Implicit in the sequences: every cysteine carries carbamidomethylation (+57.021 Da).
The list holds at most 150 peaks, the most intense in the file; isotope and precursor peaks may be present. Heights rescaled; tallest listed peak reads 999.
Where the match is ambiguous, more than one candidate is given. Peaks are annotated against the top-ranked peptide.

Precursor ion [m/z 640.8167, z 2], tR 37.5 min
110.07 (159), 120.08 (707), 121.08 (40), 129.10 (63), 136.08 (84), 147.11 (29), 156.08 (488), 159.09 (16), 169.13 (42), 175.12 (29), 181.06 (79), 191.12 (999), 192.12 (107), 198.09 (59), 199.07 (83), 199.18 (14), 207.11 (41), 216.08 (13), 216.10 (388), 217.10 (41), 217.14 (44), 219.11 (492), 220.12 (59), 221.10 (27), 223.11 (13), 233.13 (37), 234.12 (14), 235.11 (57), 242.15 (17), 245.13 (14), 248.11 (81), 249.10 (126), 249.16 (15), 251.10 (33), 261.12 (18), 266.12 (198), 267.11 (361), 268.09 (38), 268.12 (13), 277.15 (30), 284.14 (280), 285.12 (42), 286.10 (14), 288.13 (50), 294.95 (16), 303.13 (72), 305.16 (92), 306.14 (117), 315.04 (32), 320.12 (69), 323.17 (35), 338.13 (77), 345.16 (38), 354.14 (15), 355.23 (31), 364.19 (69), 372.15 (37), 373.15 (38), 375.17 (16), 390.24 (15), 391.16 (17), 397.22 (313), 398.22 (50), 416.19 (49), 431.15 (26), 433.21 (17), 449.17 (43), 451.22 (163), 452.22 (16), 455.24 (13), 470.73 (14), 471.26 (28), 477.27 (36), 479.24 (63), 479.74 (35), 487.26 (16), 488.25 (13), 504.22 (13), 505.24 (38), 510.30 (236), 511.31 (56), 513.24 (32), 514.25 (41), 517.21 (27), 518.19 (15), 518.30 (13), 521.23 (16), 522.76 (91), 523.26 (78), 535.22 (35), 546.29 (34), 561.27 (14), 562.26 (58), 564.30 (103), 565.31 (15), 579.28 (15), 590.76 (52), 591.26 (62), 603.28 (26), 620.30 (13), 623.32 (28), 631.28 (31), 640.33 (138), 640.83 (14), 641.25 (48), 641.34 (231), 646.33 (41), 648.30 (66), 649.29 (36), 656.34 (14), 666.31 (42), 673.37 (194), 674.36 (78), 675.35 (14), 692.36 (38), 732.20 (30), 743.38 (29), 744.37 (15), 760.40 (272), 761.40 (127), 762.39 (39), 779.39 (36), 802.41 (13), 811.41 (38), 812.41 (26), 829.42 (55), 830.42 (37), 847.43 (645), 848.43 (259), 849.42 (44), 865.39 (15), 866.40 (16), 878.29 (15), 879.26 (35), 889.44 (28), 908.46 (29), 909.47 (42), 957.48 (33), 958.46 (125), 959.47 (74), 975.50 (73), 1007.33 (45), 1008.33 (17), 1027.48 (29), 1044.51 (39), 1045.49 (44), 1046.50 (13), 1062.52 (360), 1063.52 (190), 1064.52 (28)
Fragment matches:
y1+	156.08
y2+	284.14
y3+	397.22
y4+	510.30
y5+	673.37
y6+	760.40
y7+	847.43
y8+	975.50
y8++	488.25
y9+	1062.52
b2+	219.11
b3+	306.14
b5+	521.23
y2-H2O+	266.12
y2-NH3+	267.11
y5-NH3+	656.34
y6-NH3+	743.38
y7-H2O+	829.42
y8-H2O+	957.48
y8-NH3+	958.46
y8-H2O++	479.24
y9-H2O+	1044.51
y9-NH3+	1045.49
y9-H2O++	522.76
b3-H2O+	288.13
b4-H2O+	416.19
b8-H2O+	866.40
a2+	191.12
int. SQ-H2O	198.09
int. FS-CO	207.11
int. SQ	216.10
int. FS-H2O	217.10
int. SY-CO	223.11
int. FS	235.11
int. IQ	242.15
int. YL-CO	249.16
int. SY	251.10
int. YL	277.15
int. SQS-H2O	285.12
int. SQS	303.13
int. SSY-H2O	320.12
int. SSY	338.13
int. LIQ	355.23
int. SYL	364.19
int. YLI	390.24
int. SSYL	451.22
int. SYLI	477.27
int. YLIQ	518.30
imm. H	110.07
imm. F	120.08
imm. Y	136.08
imm. F iso1	121.08
a2+ iso1	192.12
b2+ iso1	220.12
y3+ iso1	398.22
int. SSYL iso1	452.22
y8-H2O++ iso1	479.74
y4+ iso1	511.31
y9-H2O++ iso1	523.26
y6+ iso1	761.40
y7+ iso1	848.43
y8-NH3+ iso1	959.47
y9-NH3+ iso1	1046.50
y9+ iso1	1063.52
y9+ iso2	1064.52
Proposed peptide: AFSQSSYLIQH
Confidence: 0.99
Modifications: none; Monoisotopic mass: 1279.6197 Da; Cleavages seen: 9 of 10; From protein: Endothelial zinc finger protein induced by tumor necrosis factor alpha (ZNF71, Q9NQZ8); Location: 334-344

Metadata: Sample origin: Homo sapiens. Fragmentation type: HCD.